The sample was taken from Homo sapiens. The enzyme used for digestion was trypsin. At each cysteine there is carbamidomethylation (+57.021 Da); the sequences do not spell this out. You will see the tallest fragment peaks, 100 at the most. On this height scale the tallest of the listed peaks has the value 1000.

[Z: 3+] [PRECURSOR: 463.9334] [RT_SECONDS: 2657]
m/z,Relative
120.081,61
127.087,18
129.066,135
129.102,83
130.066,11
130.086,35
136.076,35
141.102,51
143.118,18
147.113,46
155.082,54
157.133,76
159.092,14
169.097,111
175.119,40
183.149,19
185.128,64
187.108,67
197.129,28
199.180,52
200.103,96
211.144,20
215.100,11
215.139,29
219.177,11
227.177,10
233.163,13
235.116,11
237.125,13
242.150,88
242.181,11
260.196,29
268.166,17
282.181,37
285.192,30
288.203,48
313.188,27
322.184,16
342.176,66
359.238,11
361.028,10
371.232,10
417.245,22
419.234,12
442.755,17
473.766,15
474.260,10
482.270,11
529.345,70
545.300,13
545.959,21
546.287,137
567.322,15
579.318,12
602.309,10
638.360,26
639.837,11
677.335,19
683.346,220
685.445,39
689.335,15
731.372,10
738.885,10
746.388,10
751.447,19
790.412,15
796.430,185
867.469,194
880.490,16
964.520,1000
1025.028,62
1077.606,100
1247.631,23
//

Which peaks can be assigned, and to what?
175.119 y1 +R | 288.203 y2 +L | 417.245 y3 +Q[Deamidated] | 546.287 y4 +E | 683.346 y5 +H | 342.176 y5++ | 796.430 y6 +I | 867.469 y7 +A | 964.520 y8 +P | 1077.606 y9 +L | 129.066 b2 +AG | 200.103 b3 +A | 313.188 b4 +L | 285.192 a4 | 141.102 int. PA-CO | 157.133 int. AL-CO | 169.097 int. PA | 183.149 int. LP-CO | 185.128 int. AL | 199.180 int. LL-CO | 211.144 int. LP | 227.177 int. LL | 242.150 int. GAL | 282.181 int. LPA | 322.184 int. AIH

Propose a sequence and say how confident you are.
AGALLPAIHEQ[Deamidated]LR, high, 99%

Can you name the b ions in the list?
b2, b3 and b4.

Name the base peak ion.
That peak, m/z 964.520, is y8: the last 8 residues (PAIHEQLR), charge 1+.

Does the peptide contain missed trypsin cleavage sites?
Missed cleavages: none.

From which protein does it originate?
Laminin subunit alpha-5 (LAMA5, O15230), residues 2181 to 2193.